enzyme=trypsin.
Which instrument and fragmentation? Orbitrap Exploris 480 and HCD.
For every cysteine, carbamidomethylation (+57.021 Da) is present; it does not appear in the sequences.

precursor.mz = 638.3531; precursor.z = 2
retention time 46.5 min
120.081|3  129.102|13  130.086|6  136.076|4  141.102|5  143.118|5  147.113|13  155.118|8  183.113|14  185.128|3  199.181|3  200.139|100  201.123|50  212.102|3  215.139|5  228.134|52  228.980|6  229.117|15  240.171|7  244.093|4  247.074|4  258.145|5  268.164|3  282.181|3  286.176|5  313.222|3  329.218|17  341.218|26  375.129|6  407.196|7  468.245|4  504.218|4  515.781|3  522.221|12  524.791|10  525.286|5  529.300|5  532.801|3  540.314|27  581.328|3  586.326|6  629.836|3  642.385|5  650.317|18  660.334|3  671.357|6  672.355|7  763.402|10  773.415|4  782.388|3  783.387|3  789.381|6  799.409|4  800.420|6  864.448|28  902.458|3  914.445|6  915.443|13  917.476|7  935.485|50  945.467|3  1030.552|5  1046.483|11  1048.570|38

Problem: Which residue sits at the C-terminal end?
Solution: The residue is lysine (K).

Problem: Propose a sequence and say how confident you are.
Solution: NLLATIKDMEK [near certain, 99%]

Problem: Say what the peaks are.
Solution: 147.11 = y1+ | 407.20 = y3+ | 522.22 = y4+ | 650.32 = y5+ | 763.40 = y6+ | 864.45 = y7+ | 935.49 = y8+ | 468.25 = y8++ | 1048.57 = y9+ | 524.79 = y9++ | 581.33 = y10++ | 228.13 = b2+ | 341.22 = b3+ | 129.10 = y1-H2O+ | 130.09 = y1-NH3+ | 258.15 = y2-H2O+ | 917.48 = y8-H2O+ | 1030.55 = y9-H2O+ | 515.78 = y9-H2O++ | 200.14 = a2+ | 313.22 = a3+ | 629.84 = parent-NH3++ | 185.13 = internal LA | 215.14 = internal TI | 247.07 = internal DM | 268.16 = internal LAT-H2O | 286.18 = internal LAT

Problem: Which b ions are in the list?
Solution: b2 and b3.

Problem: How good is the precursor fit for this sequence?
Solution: Theoretical m/z = 638.3525, thus error = +1.0 ppm.

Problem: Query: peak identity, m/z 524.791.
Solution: m/z 524.791 represents y9++, namely the last 9 residues (LATIKDMEK), charge 2+.